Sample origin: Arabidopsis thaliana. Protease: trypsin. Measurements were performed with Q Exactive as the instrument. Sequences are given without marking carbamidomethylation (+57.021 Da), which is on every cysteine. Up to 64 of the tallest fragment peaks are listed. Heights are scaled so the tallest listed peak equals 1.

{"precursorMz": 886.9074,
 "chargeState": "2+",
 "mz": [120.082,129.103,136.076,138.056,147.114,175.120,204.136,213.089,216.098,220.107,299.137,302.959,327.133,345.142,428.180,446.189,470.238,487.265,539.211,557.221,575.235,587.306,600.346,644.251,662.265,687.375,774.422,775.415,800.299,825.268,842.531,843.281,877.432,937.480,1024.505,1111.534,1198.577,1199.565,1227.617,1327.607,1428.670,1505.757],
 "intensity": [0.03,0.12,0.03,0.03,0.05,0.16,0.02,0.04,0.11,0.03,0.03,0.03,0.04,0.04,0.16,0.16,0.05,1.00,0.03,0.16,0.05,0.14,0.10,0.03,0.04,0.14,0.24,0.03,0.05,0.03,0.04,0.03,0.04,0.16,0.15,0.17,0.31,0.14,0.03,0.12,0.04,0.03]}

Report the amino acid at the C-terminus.
Arginine [R].

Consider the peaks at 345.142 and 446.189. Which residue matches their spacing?
Gap of 101.047 observed, consistent with residue mass 101.048 for threonine (T).

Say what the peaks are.
immonium Y at 136.076, y1 at 175.120, b2-18 at 213.089, internal-TN at 216.098, b3-18 at 327.133, b3 at 345.142, b4-18 at 428.180, b4 at 446.189, y4-17 at 470.238, y4 at 487.265, b5-18 at 557.221, b5 at 575.235, y5 at 600.346, b6-18 at 644.251, b6 at 662.265, y6 at 687.375, y7 at 774.422, y8 at 937.480, y9 at 1024.505, y10 at 1111.534, y11 at 1198.577, y12 at 1327.607, y13 at 1428.670

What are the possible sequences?
[Acetyl]-STNTESSSYSSLPSQR
Estimated confidence: almost certain, 99%
Other possibilities: none close

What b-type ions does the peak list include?
b3, b4, b5 and b6.